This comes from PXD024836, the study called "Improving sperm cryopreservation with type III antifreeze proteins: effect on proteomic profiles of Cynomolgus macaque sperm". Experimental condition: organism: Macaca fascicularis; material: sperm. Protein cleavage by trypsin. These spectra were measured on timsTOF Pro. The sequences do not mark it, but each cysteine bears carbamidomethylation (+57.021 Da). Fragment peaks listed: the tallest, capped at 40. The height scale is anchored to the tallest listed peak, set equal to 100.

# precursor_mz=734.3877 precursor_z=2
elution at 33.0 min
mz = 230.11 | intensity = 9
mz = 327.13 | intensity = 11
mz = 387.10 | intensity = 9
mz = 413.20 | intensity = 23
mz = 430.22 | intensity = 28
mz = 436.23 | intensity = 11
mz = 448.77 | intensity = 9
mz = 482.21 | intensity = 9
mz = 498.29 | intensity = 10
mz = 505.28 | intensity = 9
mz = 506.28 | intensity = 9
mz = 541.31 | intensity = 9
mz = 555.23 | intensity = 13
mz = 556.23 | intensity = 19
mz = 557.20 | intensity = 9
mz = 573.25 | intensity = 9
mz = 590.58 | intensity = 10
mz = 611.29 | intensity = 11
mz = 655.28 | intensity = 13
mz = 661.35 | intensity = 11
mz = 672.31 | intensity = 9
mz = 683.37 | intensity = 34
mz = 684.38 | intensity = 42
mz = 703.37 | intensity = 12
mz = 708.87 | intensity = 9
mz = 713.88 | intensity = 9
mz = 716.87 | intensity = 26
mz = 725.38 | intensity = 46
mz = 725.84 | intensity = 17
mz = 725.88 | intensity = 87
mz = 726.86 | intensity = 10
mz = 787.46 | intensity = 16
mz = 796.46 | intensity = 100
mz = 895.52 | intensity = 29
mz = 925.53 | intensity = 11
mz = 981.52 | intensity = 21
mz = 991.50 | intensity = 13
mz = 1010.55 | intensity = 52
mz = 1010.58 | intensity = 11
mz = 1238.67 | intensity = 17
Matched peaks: y6 683.37, y7 +L 796.46, y8 +V 895.52, y9 +D 1010.58, y11 +DI 1238.67, b2 +QT 230.11, b5 +DID 573.25, b6 +V 672.31, b12²⁺ 661.35, b3-H2O 327.13, b5-H2O 555.23, b5-NH3 556.23, b6-NH3 655.28, p-H2O²⁺ 725.38, p-NH3²⁺ 725.88, internal LGQH 436.23
What it could be:
1. QTDIDVLGQHLTK: 80%
Precursor neutral mass: 1466.761 Da